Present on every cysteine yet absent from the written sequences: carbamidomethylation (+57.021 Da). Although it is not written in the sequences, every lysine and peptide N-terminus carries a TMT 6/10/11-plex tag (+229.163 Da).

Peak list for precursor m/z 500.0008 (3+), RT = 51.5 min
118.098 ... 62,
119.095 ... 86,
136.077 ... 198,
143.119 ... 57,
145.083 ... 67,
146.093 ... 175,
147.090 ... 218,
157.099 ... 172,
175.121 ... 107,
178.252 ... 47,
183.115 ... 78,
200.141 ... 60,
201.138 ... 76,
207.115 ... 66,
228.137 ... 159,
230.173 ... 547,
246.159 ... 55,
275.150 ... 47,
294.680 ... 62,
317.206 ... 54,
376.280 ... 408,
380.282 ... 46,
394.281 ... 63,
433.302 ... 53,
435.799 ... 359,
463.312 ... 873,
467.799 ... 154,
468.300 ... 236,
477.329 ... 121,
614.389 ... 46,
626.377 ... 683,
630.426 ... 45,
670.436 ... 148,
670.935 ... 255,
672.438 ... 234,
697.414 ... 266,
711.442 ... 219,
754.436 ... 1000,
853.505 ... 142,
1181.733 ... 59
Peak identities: 376.280 y1 +K; 477.329 y2 +T; 614.389 y3 +H; 711.442 y4 +P; 317.206 b1 +S; 394.281 b3^2 +IK; 230.173 cleaved tag
What it could be:
1. SIKPHTK | 85%
Mods: only the fixed ones
Molecular formula: C60[13C]12H123N14[15N]3O16
Monoisotopic mass: 1496.9647 Da
Precursor mass error: +10.6 ppm
Share of listed intensity explained: 19%
Protein match: Elongation factor Tu (tuf, B8G1W4)
Residues: 304-310
Stretches of unproven order: I2-K3

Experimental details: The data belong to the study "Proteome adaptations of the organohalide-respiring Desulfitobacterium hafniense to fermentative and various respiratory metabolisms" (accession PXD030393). Species: Desulfitobacterium hafniense DCB-2. The sample: strain: DCB-2; material: cells; extract: OFF-Gel peptide fraction; fraction: 12. The protease here was trypsin. Precursors were fragmented using HCD; instrument: Orbitrap Fusion Lumos.